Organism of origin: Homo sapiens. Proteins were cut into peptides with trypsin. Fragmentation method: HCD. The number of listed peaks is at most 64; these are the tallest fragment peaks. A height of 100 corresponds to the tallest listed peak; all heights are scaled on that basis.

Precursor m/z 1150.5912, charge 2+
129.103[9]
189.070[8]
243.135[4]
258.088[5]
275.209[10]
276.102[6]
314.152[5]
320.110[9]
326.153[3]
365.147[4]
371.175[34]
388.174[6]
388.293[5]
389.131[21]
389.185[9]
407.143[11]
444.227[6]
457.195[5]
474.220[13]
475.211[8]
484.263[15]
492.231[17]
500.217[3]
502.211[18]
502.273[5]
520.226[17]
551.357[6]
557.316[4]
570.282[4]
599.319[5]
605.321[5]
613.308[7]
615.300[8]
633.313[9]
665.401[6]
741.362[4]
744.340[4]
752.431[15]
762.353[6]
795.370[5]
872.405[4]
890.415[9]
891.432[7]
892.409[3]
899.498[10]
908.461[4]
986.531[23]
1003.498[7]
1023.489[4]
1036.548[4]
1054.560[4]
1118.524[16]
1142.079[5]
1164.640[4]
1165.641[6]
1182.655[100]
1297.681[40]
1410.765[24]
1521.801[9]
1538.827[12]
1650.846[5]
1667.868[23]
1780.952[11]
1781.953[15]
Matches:
  MGMSIIEQLDPVSFSNYLKK, high
Chemical formula: C103H166N24O31S2; Calculated mass: 2299.1592 Da; Error: +3.7 ppm; Intensity explained: 76%; Bonds covered: 16 of 19; Organism: Homo sapiens; Stretches of unproven order: M1-G2, P11-V12
Interpreted peaks:
129.103[9] [y1-H2O+]
189.070[8] [b2+]
243.135[4] [IE internal]
258.088[5] [?]
275.209[10] [y2+]
276.102[6] [GMS internal]
314.152[5] [?]
320.110[9] [b3+]
326.153[3] [?]
365.147[4] [SNY internal]
371.175[34] [?]
388.174[6] [?]
388.293[5] [y3+]
389.131[21] [b4-H2O+]
389.185[9] [GMSI internal]
407.143[11] [b4+]
444.227[6] [?]
457.195[5] [?]
474.220[13] [?]
475.211[8] [?]
484.263[15] [?]
492.231[17] [a5+]
500.217[3] [?]
502.211[18] [b5-H2O+]
502.273[5] [?]
520.226[17] [b5+]
551.357[6] [y4+]
557.316[4] [?]
570.282[4] [?]
599.319[5] [?]
605.321[5] [a6+]
613.308[7] [?]
615.300[8] [b6-H2O+]
633.313[9] [b6+]
665.401[6] [y5+]
741.362[4] [?]
744.340[4] [b7-H2O+]
752.431[15] [y6+]
762.353[6] [b7+]
795.370[5] [?]
872.405[4] [b8-H2O+]
890.415[9] [b8+]
891.432[7] [?]
892.409[3] [?]
899.498[10] [y7+]
908.461[4] [?]
986.531[23] [y8+]
1003.498[7] [b9+]
1023.489[4] [?]
1036.548[4] [?]
1054.560[4] [?]
1118.524[16] [b10+]
1142.079[5] [parent-NH3++]
1164.640[4] [y10-H2O+]
1165.641[6] [?]
1182.655[100] [y10+]
1297.681[40] [y11+]
1410.765[24] [y12+]
1521.801[9] [y13-NH3+]
1538.827[12] [y13+]
1650.846[5] [y14-NH3+]
1667.868[23] [y14+]
1780.952[11] [y15+]
1781.953[15] [y15+ M+1]